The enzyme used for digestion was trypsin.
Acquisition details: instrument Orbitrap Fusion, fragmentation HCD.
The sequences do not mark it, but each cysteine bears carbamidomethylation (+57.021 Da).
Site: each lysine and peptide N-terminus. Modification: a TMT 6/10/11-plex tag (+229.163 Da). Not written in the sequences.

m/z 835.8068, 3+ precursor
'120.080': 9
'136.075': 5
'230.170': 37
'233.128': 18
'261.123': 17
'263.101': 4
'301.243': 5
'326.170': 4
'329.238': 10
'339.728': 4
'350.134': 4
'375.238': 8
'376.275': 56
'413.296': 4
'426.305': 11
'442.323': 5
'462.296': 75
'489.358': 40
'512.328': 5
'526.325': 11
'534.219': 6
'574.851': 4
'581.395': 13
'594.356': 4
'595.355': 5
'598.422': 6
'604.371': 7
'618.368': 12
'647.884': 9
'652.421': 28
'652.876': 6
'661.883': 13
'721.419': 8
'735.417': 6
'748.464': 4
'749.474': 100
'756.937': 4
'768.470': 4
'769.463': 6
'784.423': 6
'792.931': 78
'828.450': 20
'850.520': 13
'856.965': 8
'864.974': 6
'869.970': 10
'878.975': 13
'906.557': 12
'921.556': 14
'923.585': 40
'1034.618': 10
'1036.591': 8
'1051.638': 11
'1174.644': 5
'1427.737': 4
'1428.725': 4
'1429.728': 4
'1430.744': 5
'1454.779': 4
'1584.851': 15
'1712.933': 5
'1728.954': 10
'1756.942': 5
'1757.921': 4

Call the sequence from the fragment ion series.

The uncharged mass of the precursor at m/z 835.8068 (3+) is 2504.399 Da.

y ions in order from the C-terminus, measured from water plus a proton (19.018):
y1 376.275: +357.257 = K(+229.16)
y2 489.358: +113.083 = L/I
y3 652.421: +163.063 = Y
y4 749.474: +97.053 = P
y5 850.520: +101.046 = T
y6 921.556: +71.036 = A
y7 1036.591: +115.035 = D
y(n) 1454.779: +418.188 = a gap (residues unknown)
From the end of the y ladder to the whole peptide (MH+): 1050.63 = a gap (residues unknown)

b series (read from the N-terminus; start 1.007, a proton):
b1 329.238: +328.231 = V with the terminal +229.16
b2 442.323: +113.085 = L/I
b3 598.422: +156.099 = R
b(n) 923.585: +325.163 = a gap (residues unknown)
b(n) 1051.638: +128.053 = Q
b(n) 1584.851: +533.213 = a gap (residues unknown)
b(n) 1756.942: +172.091 = maybe A + T; order not shown

These singly charged ions give only part of the sequence: VLR{325.163}Q{418.188}DATPYLK. Mass does not tell L from I, so L stands for either.

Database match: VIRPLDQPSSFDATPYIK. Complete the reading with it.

325.163 Da is PLD, whose residues add up to 325.164.
418.188 Da is PSSF, whose residues add up to 418.185.
The whole peptide comes to 2504.404 Da, against 2504.399 measured.

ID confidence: 0.99
Identified fragments:
mz,ion
376.275,y1
489.358,y2
652.421,y3
749.474,y4
375.238,y4++
850.520,y5
921.556,y6
1036.591,y7
1454.779,y11
329.238,b1
442.323,b2
598.422,b3
923.585,b6
462.296,b6++
1051.638,b7
526.325,b7++
574.851,b8++
618.368,b9++
661.883,b10++
735.417,b11++
1584.851,b12
792.931,b12++
828.450,b13++
1756.942,b14
878.975,b14++
581.395,b3-NH3
339.728,b4-NH3++
906.557,b6-NH3
1034.618,b7-NH3
652.876,b10-H2O++
784.423,b12-NH3++
869.970,b14-H2O++
301.243,a1
1728.954,a14
233.128,int. PY-CO
261.123,int. PY
263.101,int. FD
326.170,int. PLD
350.134,int. SFD
534.219,int. PSSFD
120.080,imm F
136.075,imm Y
230.170,intact tag